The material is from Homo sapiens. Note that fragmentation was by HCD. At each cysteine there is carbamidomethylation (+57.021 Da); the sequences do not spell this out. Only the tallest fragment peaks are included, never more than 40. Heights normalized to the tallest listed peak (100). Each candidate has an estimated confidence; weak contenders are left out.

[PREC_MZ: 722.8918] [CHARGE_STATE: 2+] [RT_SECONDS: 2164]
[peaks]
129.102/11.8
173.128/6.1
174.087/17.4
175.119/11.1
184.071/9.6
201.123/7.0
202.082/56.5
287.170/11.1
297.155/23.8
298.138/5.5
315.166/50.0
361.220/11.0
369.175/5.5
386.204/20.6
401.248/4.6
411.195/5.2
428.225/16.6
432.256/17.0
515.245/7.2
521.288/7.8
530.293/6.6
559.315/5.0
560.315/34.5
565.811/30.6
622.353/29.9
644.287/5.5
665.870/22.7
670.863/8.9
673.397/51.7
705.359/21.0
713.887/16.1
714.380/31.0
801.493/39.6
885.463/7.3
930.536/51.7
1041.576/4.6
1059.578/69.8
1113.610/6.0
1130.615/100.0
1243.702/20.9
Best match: NSLAEEKLQASVR
Reliability: 99%
Matched intensity: 91%; Source protein: Fatty acid synthase (FASN, P49327); Protein's organism: Homo sapiens
Matched peaks:
* 175.119 = y1
* 361.220 = y3
* 432.256 = y4
* 560.315 = y5
* 673.397 = y6
* 801.493 = y7
* 401.248 = y7^2
* 930.536 = y8
* 1059.578 = y9
* 530.293 = y9^2
* 1130.615 = y10
* 565.811 = y10^2
* 1243.702 = y11
* 622.353 = y11^2
* 665.870 = y12^2
* 202.082 = b2
* 315.166 = b3
* 386.204 = b4
* 515.245 = b5
* 644.287 = b6
* 885.463 = b8
* 1041.576 = y9-18
* 521.288 = y9-18^2
* 184.071 = b2-18
* 297.155 = b3-18
* 298.138 = b3-17
* 369.175 = b4-17
* 174.087 = a2
* 287.170 = a3
* 713.887 = prec-18^2
* 714.380 = prec-17^2
* 173.128 = internal-SL-28
* 201.123 = internal-SL